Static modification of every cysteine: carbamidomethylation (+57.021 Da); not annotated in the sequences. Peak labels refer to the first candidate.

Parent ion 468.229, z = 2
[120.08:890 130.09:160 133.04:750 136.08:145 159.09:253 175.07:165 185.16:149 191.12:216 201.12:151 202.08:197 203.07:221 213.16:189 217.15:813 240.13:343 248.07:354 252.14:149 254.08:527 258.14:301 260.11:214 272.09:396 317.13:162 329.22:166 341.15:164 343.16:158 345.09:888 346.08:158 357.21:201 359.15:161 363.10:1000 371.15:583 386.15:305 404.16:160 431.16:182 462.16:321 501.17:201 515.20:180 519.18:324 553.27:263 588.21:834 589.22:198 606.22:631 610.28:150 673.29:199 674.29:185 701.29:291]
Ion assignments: 217.15 = y2, 203.07 = b2, 363.10 = b3, 462.16 = b4, 519.18 = b5, 606.22 = b6, 345.09 = b3-H2O, 501.17 = b5-H2O, 588.21 = b6-H2O, 701.29 = b7-H2O, 175.07 = a2, 240.13 = int. GSL-H2O, 258.14 = int. GSL, 317.13 = int. CVG, 357.21 = int. VGSL, 133.04 = immonium C(cam)
Best hit: DSCVGSLVV 0.99
PTMs: only the fixed ones
Molecular formula: C38H66N10O15S
Calculated mass: 934.4430 Da
Explained intensity: 51%
Protein match: Complement C3 (C3, P01024)
Residues: 557-565
Taxon: Homo sapiens
Measured neutral mass: 934.443 Da
Specificity: one end was not made by the enzyme
Residues the ladder does not order: D1-S2

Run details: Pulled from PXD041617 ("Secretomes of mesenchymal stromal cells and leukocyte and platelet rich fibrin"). The sample was prepared from Homo sapiens. Sample details: material: L-PRF conditioned medium; extract: conditioned medium, 3 kDa ultrafiltration. Digestion enzyme: trypsin. Mass spectrometer: LTQ Orbitrap Elite. Fragmentation method: HCD.